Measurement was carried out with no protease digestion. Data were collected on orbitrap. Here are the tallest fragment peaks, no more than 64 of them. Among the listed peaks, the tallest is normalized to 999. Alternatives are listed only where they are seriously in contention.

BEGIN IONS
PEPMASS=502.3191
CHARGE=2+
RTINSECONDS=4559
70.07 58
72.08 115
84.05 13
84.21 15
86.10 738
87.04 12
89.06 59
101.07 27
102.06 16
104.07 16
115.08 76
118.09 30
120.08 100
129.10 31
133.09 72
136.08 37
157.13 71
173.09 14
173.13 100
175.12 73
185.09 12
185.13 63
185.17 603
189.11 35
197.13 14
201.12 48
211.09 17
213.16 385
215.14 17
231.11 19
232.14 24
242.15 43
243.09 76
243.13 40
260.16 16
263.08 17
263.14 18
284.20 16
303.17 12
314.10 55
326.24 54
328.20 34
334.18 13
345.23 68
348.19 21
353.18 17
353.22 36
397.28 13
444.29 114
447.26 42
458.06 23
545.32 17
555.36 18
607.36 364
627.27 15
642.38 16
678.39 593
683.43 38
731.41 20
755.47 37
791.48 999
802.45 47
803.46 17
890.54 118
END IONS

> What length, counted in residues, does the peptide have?
Its length is 9 residues.

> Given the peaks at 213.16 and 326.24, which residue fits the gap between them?
Gap: 113.08 | Match: leucine or isoleucine (L/I) | Residue mass: 113.08

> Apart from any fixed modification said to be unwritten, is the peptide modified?
No, none to report.

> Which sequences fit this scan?
VLIAYLVGR
Posterior probability: 0.85
Lower-ranked matches: VLIAYVLGR - 0.10
Two adjacent residues could be the other way round.

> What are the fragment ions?
ion	m/z
y1	175.12
y2	232.14
y4	444.29
y5	607.36
y6	678.39
y7	791.48
b2	213.16
b3	326.24
b4	397.28
a2	185.17
int(IA-CO)	157.13
int(IA)	185.13
int(IAY)	348.19
immonium V	72.08
immonium L/I	86.10
immonium Y	136.08

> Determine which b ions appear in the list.
b2, b3 and b4.

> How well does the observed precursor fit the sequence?
The error is +1.0 ppm, given a calculated m/z of 502.3186.

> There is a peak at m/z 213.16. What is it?
m/z 213.16 is identified as b2, representing the first 2 residues (VL), charge 1+.